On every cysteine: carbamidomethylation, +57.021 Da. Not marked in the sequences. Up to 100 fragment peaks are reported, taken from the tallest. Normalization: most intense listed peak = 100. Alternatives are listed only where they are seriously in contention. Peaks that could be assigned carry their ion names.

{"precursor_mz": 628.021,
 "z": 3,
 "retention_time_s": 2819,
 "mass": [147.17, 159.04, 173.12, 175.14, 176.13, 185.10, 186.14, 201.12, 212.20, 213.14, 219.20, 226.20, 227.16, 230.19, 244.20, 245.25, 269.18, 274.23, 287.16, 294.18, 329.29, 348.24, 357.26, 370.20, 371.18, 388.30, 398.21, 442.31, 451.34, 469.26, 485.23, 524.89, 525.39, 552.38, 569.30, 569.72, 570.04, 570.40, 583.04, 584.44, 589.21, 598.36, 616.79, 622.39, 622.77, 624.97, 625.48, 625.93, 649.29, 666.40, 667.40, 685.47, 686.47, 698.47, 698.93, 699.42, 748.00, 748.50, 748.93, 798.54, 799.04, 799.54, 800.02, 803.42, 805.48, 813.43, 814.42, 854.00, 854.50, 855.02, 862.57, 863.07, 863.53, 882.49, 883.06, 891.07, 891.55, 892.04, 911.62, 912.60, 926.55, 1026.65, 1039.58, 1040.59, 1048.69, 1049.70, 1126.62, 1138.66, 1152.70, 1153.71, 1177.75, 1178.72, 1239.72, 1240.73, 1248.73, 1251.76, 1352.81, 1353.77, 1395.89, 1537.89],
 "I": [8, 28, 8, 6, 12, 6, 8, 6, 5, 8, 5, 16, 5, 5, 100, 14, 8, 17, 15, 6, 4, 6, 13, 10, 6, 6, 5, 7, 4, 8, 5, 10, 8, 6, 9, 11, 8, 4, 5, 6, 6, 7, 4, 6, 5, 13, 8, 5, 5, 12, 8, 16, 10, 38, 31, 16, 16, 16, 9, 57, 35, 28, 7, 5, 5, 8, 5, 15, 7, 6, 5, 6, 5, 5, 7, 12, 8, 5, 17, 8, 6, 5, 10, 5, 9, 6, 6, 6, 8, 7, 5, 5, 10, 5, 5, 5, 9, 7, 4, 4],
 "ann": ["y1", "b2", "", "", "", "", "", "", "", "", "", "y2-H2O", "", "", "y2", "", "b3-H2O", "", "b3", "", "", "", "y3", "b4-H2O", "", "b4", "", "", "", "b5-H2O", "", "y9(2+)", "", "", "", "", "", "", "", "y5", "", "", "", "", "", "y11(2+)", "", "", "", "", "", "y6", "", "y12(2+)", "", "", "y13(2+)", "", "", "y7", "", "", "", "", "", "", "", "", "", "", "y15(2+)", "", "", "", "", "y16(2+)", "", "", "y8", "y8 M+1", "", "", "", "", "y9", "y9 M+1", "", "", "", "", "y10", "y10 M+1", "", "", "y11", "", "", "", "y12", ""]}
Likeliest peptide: TGQTVFAEHLLTNILPK
How sure: almost certain
Bonds covered: 15 of 16
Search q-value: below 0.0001
From protein: Regulatory protein ArsR (Nmar_1628, A9A646)
Residues: 250-266
Organism: Nitrosopumilus maritimus
Measured neutral mass: 1881.041 Da
Order not shown by the fragments: N13-I14

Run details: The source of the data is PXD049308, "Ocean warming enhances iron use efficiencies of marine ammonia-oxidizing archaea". Sample species: Nitrosopumilus maritimus SCM1. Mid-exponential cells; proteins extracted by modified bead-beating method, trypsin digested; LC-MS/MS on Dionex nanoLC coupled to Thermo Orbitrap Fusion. Recorded for this sample: strain: SCM1; material: whole cells; medium: trace metal clean medium with 1 mM ammonia. Protein digestion was performed with trypsin. Data were collected on Orbitrap Fusion. Fragment m/z values are accurate only to about 0.5.